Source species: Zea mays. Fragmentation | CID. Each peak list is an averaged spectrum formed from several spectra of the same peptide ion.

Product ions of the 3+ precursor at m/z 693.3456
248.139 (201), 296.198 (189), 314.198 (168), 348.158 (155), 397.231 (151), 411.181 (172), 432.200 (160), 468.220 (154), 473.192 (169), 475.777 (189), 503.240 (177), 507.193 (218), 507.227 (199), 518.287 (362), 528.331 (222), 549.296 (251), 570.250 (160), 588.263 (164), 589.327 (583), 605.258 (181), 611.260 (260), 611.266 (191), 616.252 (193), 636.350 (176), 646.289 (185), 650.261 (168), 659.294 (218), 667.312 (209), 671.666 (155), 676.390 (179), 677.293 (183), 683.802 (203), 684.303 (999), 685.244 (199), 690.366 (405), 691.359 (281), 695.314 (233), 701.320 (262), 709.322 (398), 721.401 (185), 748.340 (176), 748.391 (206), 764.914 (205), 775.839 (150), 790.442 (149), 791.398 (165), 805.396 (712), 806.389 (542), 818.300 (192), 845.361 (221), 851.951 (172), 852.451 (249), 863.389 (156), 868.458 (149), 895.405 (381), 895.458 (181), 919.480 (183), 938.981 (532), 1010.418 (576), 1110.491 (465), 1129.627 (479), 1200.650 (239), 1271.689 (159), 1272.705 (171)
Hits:
  ISILTMQADGGWDTATIER (fairly high, 90%)
Chemical formula: C89H144N24O31S | Intensity explained: 24% | Bond coverage: 7 of 18 | Residues whose order the peaks leave open: I1-I3, L4-T5, M6-Q7, A8-W12, T16-R19
Fragment ions:
805.396,y(7)
589.327,y(5)
806.389,y(7) iso1
690.366,y(6)
518.287,y(4)
691.359,y(6) iso1
701.320,y(13)-18^2
528.331,b(5)
646.289,y(12)^2
314.198,b(3)
775.839,y(14)^2